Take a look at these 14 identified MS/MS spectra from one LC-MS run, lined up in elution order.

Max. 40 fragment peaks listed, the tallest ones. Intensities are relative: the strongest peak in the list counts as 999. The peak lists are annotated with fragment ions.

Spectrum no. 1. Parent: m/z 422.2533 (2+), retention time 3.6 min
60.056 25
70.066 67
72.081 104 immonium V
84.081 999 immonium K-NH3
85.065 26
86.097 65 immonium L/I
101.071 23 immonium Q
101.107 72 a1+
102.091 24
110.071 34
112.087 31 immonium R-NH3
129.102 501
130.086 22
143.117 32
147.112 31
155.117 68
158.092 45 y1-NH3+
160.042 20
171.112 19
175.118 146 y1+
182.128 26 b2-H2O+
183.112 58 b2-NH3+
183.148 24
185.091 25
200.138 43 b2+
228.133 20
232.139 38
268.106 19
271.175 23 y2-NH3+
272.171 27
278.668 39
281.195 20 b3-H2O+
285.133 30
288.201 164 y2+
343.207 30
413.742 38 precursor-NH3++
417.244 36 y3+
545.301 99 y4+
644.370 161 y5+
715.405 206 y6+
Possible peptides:
  KAVQEIR - 0.99
Elemental formula: C36H66N12O11 | Explained intensity: 68% | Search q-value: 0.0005

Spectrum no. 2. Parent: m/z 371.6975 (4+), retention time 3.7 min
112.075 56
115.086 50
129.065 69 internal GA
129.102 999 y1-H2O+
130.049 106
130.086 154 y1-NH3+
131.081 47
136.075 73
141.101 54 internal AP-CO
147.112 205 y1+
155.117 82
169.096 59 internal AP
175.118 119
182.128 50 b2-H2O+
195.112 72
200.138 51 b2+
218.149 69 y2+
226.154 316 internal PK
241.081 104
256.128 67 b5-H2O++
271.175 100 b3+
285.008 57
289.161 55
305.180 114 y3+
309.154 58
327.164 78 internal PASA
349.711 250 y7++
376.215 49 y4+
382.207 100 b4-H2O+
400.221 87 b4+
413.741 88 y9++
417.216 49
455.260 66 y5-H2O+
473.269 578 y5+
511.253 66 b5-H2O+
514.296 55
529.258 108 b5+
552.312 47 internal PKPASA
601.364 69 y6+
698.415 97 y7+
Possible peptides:
  KAAEEEGAPKPASAK - 0.99
Elemental formula: C63H106N18O23 | Explained intensity: 80% | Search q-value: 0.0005

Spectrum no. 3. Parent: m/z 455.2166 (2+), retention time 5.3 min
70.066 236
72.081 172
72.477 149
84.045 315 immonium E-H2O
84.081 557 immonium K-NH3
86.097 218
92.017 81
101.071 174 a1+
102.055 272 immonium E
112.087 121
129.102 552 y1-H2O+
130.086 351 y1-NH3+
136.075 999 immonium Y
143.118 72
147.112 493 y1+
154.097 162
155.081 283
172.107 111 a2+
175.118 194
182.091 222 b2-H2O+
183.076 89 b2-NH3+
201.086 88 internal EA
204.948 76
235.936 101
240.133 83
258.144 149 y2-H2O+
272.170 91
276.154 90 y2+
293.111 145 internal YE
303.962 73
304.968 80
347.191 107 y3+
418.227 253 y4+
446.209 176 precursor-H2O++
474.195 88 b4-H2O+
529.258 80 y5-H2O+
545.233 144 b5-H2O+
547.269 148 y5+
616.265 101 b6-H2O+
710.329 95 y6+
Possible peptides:
  QAYEAAEK - 0.99
Elemental formula: C39H60N10O15 | Explained intensity: 73% | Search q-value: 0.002

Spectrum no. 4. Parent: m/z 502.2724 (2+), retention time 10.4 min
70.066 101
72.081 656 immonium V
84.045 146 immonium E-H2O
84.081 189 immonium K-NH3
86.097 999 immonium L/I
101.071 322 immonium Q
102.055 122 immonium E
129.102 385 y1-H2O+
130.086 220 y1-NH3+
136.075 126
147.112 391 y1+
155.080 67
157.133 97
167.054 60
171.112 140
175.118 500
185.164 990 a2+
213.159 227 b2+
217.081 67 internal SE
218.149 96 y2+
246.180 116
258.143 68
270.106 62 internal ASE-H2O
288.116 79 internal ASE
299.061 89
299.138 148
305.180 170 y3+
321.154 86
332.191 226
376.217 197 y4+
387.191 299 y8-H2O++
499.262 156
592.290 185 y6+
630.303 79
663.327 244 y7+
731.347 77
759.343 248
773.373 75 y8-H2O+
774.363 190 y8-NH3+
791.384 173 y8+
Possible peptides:
  LVQASEASAK - 0.99
Elemental formula: C42H74N12O16 | Explained intensity: 73% | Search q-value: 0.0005

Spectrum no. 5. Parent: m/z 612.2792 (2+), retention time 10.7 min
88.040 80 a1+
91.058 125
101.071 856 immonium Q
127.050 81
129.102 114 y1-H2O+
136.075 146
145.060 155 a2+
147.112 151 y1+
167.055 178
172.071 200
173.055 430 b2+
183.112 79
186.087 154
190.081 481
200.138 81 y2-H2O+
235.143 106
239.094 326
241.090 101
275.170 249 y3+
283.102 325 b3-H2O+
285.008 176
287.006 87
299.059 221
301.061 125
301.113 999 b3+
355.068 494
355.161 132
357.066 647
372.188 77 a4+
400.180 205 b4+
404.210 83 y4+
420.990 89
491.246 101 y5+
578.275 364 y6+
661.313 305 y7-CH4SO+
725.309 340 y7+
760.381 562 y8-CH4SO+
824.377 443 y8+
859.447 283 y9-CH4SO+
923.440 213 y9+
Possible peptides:
  DGQVVM(+15.99)SSEGAK - 0.99
Elemental formula: C48H82N14O21S | Explained intensity: 62% | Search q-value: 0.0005

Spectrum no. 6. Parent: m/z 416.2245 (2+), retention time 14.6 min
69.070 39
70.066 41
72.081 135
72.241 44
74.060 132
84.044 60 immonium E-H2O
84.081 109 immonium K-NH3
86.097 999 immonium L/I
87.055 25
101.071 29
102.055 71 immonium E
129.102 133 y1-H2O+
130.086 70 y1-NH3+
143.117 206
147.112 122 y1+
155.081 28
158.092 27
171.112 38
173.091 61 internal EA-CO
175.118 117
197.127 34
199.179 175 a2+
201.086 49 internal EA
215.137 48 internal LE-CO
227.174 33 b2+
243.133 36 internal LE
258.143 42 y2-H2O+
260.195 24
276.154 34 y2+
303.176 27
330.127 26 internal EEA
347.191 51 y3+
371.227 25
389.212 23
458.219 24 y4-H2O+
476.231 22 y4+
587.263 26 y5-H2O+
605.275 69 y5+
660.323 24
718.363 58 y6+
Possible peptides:
  ILEEAEK - 0.95
Elemental formula: C36H62N8O14 | Explained intensity: 69% | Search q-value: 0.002

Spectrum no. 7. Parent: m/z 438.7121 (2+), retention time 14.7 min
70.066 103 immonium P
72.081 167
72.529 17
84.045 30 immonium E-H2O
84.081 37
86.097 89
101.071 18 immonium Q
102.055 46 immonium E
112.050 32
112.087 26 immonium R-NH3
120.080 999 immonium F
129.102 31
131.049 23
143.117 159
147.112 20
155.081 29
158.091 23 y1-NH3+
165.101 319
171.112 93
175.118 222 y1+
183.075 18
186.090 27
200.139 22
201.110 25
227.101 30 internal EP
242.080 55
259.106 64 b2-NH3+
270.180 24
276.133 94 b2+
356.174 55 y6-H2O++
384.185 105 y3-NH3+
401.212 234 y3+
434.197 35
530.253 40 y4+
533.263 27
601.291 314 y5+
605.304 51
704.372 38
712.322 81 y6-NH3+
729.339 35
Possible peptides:
  FQAEPER - 0.99
Elemental formula: C38H57N11O13 | Explained intensity: 64% | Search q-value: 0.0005

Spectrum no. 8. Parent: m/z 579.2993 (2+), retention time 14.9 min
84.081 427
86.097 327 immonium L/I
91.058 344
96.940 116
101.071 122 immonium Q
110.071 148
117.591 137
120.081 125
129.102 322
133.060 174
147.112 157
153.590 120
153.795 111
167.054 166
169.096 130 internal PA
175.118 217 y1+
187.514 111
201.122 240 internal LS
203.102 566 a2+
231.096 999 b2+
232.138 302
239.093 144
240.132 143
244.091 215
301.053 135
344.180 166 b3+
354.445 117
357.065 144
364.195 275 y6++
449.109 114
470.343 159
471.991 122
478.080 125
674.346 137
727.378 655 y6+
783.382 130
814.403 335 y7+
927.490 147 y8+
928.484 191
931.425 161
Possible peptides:
  TELSPAQQQR - 0.85
  none of these - 0.15
Elemental formula: C47H80N16O18 | Explained intensity: 47% | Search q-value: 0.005

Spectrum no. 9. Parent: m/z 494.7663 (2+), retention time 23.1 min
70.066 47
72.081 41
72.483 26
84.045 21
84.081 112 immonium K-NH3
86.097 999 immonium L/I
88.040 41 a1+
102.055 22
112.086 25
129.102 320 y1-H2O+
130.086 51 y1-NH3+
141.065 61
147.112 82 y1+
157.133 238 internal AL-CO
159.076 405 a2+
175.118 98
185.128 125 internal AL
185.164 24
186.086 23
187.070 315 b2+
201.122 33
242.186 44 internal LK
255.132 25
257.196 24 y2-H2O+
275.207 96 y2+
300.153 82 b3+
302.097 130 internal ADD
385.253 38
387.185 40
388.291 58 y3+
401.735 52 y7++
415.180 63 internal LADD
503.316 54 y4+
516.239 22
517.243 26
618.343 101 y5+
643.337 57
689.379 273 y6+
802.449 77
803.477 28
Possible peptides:
  DALADDLKK - 0.99
Elemental formula: C42H73N11O16 | Explained intensity: 83% | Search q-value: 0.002

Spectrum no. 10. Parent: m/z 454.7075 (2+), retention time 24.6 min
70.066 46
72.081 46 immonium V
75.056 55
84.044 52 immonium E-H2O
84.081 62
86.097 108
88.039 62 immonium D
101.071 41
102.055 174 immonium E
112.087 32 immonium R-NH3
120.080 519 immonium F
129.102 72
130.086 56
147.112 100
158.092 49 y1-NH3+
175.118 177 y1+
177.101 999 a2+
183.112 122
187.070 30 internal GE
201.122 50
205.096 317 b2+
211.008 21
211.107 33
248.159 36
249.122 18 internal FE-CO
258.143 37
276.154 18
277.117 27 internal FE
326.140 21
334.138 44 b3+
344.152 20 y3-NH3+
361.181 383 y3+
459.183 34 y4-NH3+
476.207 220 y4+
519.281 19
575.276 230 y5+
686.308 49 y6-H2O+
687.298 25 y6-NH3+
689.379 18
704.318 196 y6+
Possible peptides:
  GFEVDGER - 0.99
Elemental formula: C38H57N11O15 | Explained intensity: 80% | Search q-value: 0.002

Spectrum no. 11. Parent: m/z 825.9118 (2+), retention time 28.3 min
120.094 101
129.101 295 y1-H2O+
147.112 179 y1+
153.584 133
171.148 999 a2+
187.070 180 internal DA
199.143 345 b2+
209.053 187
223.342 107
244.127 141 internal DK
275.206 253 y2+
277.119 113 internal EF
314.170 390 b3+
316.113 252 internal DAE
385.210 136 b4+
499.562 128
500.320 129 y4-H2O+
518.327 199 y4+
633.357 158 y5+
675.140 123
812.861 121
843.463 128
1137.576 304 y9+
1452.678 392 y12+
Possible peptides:
  VVDAEFEEVDKDKK - 0.99
Elemental formula: C72H115N17O27 | Explained intensity: 81% | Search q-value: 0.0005

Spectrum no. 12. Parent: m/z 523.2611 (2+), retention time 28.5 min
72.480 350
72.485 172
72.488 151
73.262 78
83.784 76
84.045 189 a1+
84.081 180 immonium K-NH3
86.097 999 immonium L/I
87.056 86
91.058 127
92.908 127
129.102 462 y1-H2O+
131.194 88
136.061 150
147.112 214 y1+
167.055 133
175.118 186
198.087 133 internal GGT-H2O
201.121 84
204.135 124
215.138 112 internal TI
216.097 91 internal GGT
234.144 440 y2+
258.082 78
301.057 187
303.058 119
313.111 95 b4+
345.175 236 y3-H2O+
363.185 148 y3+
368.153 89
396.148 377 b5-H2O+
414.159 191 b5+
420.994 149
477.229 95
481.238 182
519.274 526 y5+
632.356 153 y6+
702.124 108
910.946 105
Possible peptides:
  (-17.03)-QSGGTIGVESK - 0.99
Elemental formula: C43H72N12O18 | Explained intensity: 60% | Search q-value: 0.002

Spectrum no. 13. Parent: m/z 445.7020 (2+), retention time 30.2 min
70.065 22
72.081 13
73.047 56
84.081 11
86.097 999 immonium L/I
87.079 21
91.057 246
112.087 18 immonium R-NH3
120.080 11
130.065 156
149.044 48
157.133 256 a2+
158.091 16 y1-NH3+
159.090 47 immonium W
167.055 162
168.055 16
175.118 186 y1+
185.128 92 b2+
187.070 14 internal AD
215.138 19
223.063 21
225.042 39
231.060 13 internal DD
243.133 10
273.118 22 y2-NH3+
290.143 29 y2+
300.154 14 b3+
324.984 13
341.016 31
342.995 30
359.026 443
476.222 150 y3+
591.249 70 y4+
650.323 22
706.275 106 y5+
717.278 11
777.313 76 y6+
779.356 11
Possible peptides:
  LADDWDR - 0.99
Elemental formula: C38H55N11O14 | Explained intensity: 60% | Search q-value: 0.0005

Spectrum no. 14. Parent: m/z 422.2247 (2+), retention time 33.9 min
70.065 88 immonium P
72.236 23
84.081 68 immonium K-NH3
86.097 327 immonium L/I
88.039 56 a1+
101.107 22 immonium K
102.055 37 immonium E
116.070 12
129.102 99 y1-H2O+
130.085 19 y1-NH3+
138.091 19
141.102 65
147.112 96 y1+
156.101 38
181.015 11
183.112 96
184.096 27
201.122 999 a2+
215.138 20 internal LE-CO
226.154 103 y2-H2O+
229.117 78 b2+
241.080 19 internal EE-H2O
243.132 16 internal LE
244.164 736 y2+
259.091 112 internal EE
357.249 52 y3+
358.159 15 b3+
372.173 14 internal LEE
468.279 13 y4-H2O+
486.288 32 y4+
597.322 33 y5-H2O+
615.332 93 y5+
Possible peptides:
  DLEEIPK - 0.99
Elemental formula: C37H62N8O14 | Explained intensity: 92% | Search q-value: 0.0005

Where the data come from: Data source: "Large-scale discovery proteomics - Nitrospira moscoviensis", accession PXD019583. The sample originates from Nitrospira moscoviensis. Experimental condition: run type: fraction series; strain: M-1; genome: NZ_CP011801.1; material: cells; medium: NOB mineral salts medium with nitrite; setting: membrane bioreactor, steady state; extract: soluble protein fraction, high pH reversed-phase fractionated; fraction: high pH fraction 1. Digestion of the proteins employed trypsin. Recorded on Q Exactive.